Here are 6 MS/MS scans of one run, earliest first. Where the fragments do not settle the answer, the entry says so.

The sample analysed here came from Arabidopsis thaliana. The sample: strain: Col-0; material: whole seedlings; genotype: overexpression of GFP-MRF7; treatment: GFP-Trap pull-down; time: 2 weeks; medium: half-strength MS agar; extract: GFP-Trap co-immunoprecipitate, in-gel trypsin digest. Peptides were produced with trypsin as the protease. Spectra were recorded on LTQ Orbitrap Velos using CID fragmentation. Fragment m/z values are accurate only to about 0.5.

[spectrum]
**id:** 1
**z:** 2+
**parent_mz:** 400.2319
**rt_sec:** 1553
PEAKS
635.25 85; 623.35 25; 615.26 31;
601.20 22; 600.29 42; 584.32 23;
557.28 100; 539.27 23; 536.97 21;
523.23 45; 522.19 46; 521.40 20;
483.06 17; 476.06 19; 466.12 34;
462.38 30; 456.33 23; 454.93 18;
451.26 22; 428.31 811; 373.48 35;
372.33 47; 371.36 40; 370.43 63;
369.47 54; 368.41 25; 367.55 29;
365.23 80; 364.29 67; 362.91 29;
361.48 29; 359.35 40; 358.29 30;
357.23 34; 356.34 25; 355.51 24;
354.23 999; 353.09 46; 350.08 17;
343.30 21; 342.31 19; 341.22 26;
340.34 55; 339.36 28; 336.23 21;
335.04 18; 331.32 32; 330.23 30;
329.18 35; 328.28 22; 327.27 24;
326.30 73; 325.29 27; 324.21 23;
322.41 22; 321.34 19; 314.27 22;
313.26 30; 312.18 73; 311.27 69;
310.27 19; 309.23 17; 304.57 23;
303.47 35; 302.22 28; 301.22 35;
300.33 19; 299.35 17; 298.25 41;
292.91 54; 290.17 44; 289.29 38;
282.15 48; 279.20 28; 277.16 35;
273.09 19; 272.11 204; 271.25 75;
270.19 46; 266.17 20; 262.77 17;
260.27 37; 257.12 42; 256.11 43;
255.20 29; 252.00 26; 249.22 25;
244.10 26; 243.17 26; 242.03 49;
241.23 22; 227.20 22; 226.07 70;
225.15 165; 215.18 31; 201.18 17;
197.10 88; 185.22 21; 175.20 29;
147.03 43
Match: unidentified

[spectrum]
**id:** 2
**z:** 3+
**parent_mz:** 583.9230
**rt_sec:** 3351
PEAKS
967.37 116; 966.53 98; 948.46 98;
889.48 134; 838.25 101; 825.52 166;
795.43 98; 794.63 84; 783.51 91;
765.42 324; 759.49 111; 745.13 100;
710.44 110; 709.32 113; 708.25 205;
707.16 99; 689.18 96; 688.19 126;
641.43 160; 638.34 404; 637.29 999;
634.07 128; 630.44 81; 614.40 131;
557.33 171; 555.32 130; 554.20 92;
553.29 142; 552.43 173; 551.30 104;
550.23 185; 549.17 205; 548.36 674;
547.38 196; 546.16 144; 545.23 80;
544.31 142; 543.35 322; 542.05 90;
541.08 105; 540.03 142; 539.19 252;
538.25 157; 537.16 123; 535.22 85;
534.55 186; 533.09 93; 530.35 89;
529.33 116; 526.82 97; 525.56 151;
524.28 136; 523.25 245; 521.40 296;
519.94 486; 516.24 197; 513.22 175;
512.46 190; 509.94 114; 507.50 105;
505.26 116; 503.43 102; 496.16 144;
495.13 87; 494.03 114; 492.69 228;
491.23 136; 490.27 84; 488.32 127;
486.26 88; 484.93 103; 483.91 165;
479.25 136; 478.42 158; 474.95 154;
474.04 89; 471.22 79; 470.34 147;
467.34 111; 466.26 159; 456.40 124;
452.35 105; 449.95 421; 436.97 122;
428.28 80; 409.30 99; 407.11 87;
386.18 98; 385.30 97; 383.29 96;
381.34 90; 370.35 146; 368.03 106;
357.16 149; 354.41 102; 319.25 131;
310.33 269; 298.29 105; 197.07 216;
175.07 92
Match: LM(ox)NDM(ox)KGYKEDMSR (0.90)
PTMs: oxidation on M2 and oxidation on M5
Elemental formula: C70H116N20O26S3
Share of listed intensity explained: 15%
Peaks accounted for: 175.07 (y1+), 490.27 (b4+ or y4-H2O+), 548.36 (b9-H2O++ or y9-H2O++), 557.33 (y9++ or b9++), 637.29 (y5+ or b5+), 765.42 (y6+ or b6+)

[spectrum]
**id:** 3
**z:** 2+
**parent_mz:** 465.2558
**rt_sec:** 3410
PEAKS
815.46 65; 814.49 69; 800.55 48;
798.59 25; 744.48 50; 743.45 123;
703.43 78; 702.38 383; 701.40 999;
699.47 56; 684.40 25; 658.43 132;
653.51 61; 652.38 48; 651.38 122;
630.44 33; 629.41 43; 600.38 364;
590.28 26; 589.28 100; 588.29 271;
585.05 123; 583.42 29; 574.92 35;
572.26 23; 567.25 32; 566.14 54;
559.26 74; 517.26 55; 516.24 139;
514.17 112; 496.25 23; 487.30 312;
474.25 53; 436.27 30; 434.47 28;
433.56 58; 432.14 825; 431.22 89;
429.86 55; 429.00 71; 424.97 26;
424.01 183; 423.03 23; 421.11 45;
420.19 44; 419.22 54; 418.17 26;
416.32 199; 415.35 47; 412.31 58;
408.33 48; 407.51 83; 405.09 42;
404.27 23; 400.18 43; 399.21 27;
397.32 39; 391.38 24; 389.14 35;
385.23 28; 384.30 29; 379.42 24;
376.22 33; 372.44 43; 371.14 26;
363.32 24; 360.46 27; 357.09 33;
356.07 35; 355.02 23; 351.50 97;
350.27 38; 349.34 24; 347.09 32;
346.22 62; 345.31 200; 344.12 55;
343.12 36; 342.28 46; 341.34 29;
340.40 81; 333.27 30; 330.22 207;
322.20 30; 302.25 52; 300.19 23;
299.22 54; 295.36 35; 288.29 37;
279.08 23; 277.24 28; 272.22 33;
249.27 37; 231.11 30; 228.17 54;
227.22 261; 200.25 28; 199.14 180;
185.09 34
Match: DDVLAAGIR (0.99)
PTMs: none
Elemental formula: C39H68N12O14
Share of listed intensity explained: 20%
Peaks accounted for: 231.11 (b2+), 288.29 (y2+), 330.22 (b3+), 345.31 (y3+), 416.32 (y4+), 487.30 (y5+), 496.25 (b5-H2O+), 514.17 (b5+), 585.05 (b6+), 600.38 (y6+), 699.47 (y7+), 814.49 (y8+)

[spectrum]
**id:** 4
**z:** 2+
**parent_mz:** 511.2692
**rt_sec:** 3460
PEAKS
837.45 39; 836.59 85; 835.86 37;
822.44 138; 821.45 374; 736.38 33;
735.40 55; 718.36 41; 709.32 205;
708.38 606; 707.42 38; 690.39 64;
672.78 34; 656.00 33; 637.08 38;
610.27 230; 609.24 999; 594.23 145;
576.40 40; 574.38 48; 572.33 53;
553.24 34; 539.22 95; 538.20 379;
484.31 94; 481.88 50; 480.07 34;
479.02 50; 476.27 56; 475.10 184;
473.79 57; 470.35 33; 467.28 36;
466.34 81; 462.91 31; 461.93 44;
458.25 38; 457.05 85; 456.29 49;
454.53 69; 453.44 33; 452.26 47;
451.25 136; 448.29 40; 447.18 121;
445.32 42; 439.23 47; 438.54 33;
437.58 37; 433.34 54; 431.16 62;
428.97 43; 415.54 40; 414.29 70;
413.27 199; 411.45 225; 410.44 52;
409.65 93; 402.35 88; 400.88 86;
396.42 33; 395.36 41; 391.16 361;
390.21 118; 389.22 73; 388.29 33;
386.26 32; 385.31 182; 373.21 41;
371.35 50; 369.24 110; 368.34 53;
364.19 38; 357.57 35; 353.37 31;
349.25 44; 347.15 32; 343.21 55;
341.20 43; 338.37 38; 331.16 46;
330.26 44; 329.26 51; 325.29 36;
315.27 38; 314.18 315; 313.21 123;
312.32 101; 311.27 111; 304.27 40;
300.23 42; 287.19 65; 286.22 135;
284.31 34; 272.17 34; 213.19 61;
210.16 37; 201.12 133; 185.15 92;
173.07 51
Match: AIEAVFTDR (0.90) or AEIAVFTDR (0.05)
The order of two neighbouring residues is in doubt.
PTMs: none
Elemental formula: C45H72N12O15
Share of listed intensity explained: 29%
Peaks accounted for (first sequence): 185.15 (b2+), 272.17 (y2-H2O+), 286.22 (a3+), 314.18 (b3+), 373.21 (y3-H2O+), 385.31 (b4+), 386.26 (b4+ 13C), 391.16 (y3+), 466.34 (b5-H2O+), 484.31 (b5+), 538.20 (y4+), 539.22 (y4+ 13C), 690.39 (y6-H2O+), 708.38 (y6+), 709.32 (y6+ 13C)

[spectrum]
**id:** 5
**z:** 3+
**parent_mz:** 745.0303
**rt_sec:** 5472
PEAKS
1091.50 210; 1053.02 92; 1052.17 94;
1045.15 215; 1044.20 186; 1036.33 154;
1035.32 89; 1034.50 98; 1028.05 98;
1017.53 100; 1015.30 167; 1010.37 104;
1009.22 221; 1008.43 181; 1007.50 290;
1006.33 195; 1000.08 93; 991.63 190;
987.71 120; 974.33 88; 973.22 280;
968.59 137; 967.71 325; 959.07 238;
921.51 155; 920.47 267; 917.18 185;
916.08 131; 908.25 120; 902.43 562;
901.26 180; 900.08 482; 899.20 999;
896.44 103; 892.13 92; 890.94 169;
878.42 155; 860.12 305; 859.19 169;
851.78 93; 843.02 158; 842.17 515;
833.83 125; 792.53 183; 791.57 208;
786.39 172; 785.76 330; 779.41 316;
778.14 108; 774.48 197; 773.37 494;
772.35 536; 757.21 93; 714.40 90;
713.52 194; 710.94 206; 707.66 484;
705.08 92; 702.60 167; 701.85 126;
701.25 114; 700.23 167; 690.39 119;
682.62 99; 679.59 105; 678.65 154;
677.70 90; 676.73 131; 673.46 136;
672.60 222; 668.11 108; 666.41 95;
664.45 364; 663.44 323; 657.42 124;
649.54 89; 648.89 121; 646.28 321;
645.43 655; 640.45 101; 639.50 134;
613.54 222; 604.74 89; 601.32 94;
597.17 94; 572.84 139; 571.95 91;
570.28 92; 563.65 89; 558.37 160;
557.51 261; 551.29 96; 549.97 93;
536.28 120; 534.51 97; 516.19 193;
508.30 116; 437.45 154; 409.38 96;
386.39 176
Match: unassigned

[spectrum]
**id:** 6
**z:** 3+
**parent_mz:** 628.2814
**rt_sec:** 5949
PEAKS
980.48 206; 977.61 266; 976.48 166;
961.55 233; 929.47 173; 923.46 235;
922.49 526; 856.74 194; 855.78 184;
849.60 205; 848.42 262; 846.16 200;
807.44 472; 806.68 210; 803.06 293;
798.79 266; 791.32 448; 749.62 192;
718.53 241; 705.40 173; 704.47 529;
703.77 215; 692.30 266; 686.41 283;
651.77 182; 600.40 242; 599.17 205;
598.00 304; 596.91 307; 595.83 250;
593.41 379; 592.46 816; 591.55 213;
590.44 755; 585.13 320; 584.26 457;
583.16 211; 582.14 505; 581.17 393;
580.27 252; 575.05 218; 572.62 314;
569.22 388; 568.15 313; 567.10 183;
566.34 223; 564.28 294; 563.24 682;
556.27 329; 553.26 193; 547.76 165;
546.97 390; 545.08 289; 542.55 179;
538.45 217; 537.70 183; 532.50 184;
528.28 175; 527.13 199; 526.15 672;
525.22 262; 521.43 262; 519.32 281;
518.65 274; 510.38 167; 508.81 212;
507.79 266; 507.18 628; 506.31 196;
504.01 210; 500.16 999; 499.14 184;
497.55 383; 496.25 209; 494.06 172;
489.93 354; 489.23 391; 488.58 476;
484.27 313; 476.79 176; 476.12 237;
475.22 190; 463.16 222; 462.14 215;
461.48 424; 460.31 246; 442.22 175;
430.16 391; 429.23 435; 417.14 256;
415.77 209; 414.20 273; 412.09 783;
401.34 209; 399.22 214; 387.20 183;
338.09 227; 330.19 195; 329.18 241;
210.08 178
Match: LM(ox)SLGWSGLDDEDC(cam)IR (0.98)
PTMs: oxidation on M2 and carbamidomethylation on C14
Elemental formula: C78H123N21O29S2
Share of listed intensity explained: 21%
Peaks accounted for: 461.48 (b4+), 546.97 (y9++), 563.24 (y4+), 564.28 (y4+ 13C), 590.44 (y10++), 686.41 (b6-H2O+), 692.30 (y5+), 704.47 (b6+), 705.40 (b6+ 13C), 718.53 (b13++), 791.32 (b7+), 807.44 (y6+), 848.42 (b8+), 922.49 (y7+), 923.46 (y7+ 13C), 961.55 (b9+)